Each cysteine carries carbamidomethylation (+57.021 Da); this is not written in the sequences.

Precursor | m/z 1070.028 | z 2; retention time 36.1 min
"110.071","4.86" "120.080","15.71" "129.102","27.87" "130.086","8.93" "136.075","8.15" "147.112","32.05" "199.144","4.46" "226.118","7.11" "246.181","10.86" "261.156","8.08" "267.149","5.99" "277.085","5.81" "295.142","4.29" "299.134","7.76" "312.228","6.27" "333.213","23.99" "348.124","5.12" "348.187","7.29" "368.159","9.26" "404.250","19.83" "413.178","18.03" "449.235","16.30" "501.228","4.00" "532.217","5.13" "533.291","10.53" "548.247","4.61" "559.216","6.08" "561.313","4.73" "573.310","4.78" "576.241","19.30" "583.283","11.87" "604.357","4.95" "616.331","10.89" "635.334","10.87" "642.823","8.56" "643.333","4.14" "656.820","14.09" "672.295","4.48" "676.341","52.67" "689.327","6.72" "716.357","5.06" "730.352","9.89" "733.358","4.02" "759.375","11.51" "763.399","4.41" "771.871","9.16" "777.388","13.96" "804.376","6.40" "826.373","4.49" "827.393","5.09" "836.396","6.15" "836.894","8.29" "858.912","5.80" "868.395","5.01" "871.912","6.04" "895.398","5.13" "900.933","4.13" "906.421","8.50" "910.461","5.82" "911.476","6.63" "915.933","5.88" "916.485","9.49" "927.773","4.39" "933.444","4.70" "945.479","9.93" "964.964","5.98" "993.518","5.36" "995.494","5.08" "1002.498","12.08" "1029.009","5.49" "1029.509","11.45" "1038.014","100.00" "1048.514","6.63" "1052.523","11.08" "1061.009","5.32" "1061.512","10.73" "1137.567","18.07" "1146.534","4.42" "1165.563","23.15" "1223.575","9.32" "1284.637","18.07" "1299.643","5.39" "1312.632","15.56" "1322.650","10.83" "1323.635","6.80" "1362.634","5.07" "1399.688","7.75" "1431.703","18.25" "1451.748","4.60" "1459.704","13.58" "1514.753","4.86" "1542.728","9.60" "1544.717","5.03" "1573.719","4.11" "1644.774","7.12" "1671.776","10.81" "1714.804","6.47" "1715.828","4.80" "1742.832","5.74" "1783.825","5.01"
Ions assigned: 147.112 is y1+, 261.156 is y2+, 348.187 is y3+, 449.235 is y4+, 635.334 is y6+, 993.518 is y10+, 1223.575 is y12+, 1322.650 is y13+, 299.134 is b3+, 413.178 is b4+, 576.241 is b5+, 689.327 is b6+, 916.485 is b8+, 1146.534 is b10+, 129.102 is y1-H2O+, 130.086 is y1-NH3+, 559.216 is b5-NH3+, 672.295 is b6-NH3+, 548.247 is a5+, 1061.512 is p-NH3++, 136.075 is imm Y
Top candidate: (+26.02)-TGNNYLKVDDSGTISVTSNK, 85%
Share of listed intensity explained: 23% | Cleavages seen: 12 of 19 | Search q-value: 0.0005

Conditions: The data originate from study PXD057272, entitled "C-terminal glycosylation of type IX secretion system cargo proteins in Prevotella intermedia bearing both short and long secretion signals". Sample: Prevotella intermedia ATCC 25611 = DSM 20706. Experimental condition: strain: ATCC 25611; medium: brain-heart infusion and tryptic soy broth with hemin, vitamin K and cysteine; time: 24 h growth. The sample was digested using trypsin. Instrument = Orbitrap Fusion Lumos.